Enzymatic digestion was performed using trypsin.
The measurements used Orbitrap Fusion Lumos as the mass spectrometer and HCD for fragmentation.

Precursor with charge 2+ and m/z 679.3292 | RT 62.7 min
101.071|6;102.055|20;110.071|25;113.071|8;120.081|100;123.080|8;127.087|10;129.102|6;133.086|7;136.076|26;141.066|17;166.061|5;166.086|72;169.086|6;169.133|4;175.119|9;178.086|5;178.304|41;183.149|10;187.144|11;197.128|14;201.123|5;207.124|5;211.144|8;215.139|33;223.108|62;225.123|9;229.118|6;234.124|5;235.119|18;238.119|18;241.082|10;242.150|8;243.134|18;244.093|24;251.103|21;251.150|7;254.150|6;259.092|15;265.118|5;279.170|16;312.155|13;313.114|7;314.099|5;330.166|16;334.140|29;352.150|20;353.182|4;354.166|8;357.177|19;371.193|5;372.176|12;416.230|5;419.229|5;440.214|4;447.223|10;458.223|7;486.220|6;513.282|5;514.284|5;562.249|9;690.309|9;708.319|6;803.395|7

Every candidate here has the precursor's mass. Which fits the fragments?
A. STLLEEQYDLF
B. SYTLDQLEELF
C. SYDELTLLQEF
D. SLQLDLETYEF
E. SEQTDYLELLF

Which one? B, SYTLDQLEELF.

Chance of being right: 0.99
Ions assigned: 101.071 -> imm Q, 102.055 -> imm E, 120.081 -> imm F, 136.076 -> imm Y, 166.086 -> y1, 187.144 -> TL-CO internal, 197.128 -> TL-H2O internal, 201.123 -> LD-CO internal, 215.139 -> TL internal, 223.108 -> a2, 225.123 -> LE-H2O internal, 229.118 -> LD internal, 241.082 -> EE-H2O internal, 242.150 -> QL internal, 243.134 -> LE internal, 244.093 -> DQ internal, 251.103 -> b2, 259.092 -> EE internal, 265.118 -> YT internal, 279.170 -> y2, 312.155 -> TLD-H2O internal, 330.166 -> TLD internal, 334.140 -> b3-H2O, 352.150 -> b3, 353.182 -> QLE-H2O internal, 354.166 -> LEE-H2O internal, 357.177 -> LDQ internal, 371.193 -> QLE internal, 372.176 -> LEE internal, 447.223 -> b4-H2O, 458.223 -> TLDQ internal, 486.220 -> DQLE internal, 562.249 -> b5-H2O, 690.309 -> b6-H2O, 708.319 -> b6, 803.395 -> b7-H2O